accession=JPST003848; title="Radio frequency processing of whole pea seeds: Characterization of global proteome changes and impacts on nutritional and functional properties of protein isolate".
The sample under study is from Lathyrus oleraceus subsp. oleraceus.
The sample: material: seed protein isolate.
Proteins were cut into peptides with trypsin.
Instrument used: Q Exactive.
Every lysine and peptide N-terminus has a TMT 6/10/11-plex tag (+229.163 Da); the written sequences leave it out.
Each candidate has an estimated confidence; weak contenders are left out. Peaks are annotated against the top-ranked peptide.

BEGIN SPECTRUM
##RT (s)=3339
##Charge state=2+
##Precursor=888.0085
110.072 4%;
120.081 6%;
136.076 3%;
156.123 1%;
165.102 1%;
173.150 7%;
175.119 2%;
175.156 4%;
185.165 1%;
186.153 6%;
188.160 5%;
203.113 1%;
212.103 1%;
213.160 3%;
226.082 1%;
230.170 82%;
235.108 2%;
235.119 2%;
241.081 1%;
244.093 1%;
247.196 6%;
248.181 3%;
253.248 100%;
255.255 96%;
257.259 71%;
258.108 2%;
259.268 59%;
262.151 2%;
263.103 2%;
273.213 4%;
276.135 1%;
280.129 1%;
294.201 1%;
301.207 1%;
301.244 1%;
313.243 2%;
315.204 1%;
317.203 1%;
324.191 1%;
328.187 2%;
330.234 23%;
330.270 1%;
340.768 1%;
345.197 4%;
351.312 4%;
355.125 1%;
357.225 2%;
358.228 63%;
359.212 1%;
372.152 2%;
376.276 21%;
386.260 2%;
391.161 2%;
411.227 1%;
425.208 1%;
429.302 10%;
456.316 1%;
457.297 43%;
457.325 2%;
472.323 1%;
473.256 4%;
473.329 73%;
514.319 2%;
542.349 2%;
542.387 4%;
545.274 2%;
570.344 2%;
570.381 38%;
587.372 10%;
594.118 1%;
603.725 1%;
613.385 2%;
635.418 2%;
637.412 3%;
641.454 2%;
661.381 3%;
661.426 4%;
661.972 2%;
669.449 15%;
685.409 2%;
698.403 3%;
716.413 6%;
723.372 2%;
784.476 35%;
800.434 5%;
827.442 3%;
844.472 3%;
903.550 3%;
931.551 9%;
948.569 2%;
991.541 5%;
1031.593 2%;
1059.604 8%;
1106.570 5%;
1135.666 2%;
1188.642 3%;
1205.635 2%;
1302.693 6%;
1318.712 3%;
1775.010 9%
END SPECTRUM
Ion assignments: {"376.28": "y1 +K", "473.33": "y2 +P", "587.37": "y3 +N", "716.41": "y4 +E", "844.47": "y5 +Q", "991.54": "y6 +F", "1106.57": "y7 +D", "1205.64": "y8 +V", "1318.71": "y9 +L", "358.23": "b1 +Q", "457.30": "b2 +V", "570.38": "b3 +L", "669.45": "b4 +V", "784.48": "b5 +D", "931.55": "b6 +F", "1059.60": "b7 +Q", "1188.64": "b8 +E", "1302.69": "b9 +N", "570.34": "y3-17", "698.40": "y4-18", "827.44": "y5-17", "545.27": "y7-17^2", "330.23": "a1", "429.30": "a2", "542.39": "a3", "641.45": "a4", "903.55": "a6", "1775.01": "parent", "185.17": "internal VL-28", "212.10": "internal NP", "213.16": "internal VL", "226.08": "internal EN-18", "235.11": "internal DF-28", "244.09": "internal EN", "258.11": "internal QE", "263.10": "internal DF", "276.14": "internal FQ", "328.19": "internal LVD", "372.15": "internal QEN", "391.16": "internal DFQ", "120.08": "imm. F", "230.17": "intact tag"}
Call: QVLVDFQENPK, 0.99
Formula: C75[13C]8H133N17[15N]2O23
Precursor error: -0.4 ppm
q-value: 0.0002
Source protein: Hsp70-Hsp90 organizing protein 2 (KIW84_025240, A0A9D4YIN8)
Stretches of unproven order: none